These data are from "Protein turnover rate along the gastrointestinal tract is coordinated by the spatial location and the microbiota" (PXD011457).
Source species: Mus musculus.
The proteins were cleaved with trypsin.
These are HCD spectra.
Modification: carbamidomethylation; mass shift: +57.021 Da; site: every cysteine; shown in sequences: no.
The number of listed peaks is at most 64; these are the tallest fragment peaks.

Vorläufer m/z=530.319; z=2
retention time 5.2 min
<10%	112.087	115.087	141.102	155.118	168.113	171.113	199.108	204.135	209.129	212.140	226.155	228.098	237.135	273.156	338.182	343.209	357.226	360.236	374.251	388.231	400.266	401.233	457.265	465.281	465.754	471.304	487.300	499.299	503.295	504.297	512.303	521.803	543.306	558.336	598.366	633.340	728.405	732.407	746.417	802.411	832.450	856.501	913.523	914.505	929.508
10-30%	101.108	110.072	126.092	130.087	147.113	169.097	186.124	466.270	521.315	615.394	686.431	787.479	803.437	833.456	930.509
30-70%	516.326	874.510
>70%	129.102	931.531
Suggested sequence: KGSTAVGVRGK - firm, 99%
Modified residues: none
Formula: C44H82N16O14
Share of listed intensity explained: 67%
Cleavages seen: 9 of 10
Protein: Proteasome subunit alpha type-7 (Psma7, Q9Z2U0)
Location: 28-38
Residues the ladder does not order: G7-V8
Peak labels:
a1 101.108
Imm-R-17 112.087
y1-18 129.102
y1-17 130.087
y1 147.113
b2-18 168.113
b2-17 169.097
internal-AV 171.113
b2 186.124
y2 204.135
b3 273.156
y3-17 343.209
y3 360.236
b10^2 457.265
y10^2 466.270
y5-17 499.299
y5 516.326
parent-18^2 521.315
parent-17^2 521.803
y6-17 598.366
y6 615.394
y7 686.431
y8 787.479
b9 856.501
y9 874.510
b10 913.523
y10-17 914.505
y10 931.531